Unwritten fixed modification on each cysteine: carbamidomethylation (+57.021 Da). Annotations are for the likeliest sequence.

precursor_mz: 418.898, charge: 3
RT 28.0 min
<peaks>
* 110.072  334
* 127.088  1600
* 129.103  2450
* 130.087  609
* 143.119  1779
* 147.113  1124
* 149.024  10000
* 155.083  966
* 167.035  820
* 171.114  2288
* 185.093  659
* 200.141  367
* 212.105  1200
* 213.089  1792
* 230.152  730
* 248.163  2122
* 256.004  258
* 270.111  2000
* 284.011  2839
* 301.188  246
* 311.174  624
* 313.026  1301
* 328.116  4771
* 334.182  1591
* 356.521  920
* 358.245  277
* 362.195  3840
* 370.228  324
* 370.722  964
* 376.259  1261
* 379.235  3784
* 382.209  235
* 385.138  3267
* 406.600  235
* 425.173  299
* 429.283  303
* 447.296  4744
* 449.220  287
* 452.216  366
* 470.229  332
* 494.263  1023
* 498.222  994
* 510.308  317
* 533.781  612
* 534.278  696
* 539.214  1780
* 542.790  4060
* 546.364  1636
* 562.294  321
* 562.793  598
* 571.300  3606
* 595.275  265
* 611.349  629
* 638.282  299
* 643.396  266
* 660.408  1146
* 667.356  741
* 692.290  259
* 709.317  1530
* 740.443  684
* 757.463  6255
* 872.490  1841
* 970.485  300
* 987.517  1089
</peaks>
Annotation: y1 +K = 147.11 | y2 +T = 248.16 | y3 +K = 376.26 | y4 +A = 447.30 | y5 +V = 546.36 | y6 +N = 660.41 | y7 +P = 757.46 | y7^2 = 379.24 | y8 +D = 872.49 | y9 +D = 987.52 | y9^2 = 494.26 | y10^2 +P = 542.79 | y10^3 = 362.20 | y11^2 +G = 571.30 | b2 +LG = 171.11 | b5 +PDD = 498.22 | b6 +P = 595.28 | b7 +N = 709.32 | y1-H2O = 129.10 | y1-NH3 = 130.09 | y2-H2O = 230.15 | y3-H2O = 358.25 | y4-H2O = 429.28 | y7-NH3 = 740.44 | y7-H2O^2 = 370.23 | y7-NH3^2 = 370.72 | y9-NH3 = 970.49 | y10-H2O^2 = 533.78 | y10-NH3^2 = 534.28 | y11-H2O^2 = 562.29 | b7-NH3 = 692.29 | a2 = 143.12 | a5 = 470.23 | GP-CO internal = 127.09 | GP internal = 155.08 | PD-CO internal = 185.09 | AK internal = 200.14 | PN internal = 212.11 | PD internal = 213.09 | GPD internal = 270.11 | AKT internal = 301.19 | PNV internal = 311.17 | PDD internal = 328.12 | PNVA internal = 382.21 | GPDD internal = 385.14 | PDDP internal = 425.17 | PNVAK internal = 510.31 | PDDPN internal = 539.21 | PDDPNV internal = 638.28
Sequence: LGPDDPNVAKTK - secure, 99%
Modified residues: none
Elemental formula: C54H91N15O19
Calculated monoisotopic mass: 1253.6616 Da
Cleavages seen: 11 of 11

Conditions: Origin (species): Homo sapiens. The proteins underwent trypsin digestion. Tandem mass spectra were obtained by HCD.